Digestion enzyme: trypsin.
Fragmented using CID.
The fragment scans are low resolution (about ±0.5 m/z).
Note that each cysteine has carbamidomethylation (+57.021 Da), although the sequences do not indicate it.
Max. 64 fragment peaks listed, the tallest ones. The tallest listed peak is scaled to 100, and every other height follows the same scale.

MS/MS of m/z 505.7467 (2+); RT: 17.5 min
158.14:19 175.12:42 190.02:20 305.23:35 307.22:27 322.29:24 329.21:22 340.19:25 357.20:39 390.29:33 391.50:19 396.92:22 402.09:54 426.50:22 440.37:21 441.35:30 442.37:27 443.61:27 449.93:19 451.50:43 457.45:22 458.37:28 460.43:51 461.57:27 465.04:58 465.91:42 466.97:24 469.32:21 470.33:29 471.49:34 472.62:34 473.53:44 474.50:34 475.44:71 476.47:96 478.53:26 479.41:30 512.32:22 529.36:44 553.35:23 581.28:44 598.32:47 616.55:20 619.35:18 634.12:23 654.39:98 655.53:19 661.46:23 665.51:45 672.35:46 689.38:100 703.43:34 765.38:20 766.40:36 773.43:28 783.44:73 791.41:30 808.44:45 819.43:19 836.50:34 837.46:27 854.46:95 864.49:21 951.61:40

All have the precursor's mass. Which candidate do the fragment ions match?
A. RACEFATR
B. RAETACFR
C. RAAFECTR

Answer: B

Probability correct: 99%
Peaks accounted for: 689.38 -> b6 | 654.39 -> y5 | 854.46 -> y7 | 783.44 -> y6 | 529.36 -> b5 | 175.12 -> y1 | 357.20 -> b3 | 836.50 -> b7 | 441.35 -> b4-NH3 | 458.37 -> b4 | 340.19 -> b3-NH3 | 322.29 -> y2 | 553.35 -> y4 | 512.32 -> b5-NH3 | 329.21 -> a3 | 440.37 -> b4-H2O | 765.38 -> y6-H2O | 655.53 -> y5 M+1 | 819.43 -> b7-NH3 | 158.14 -> y1-NH3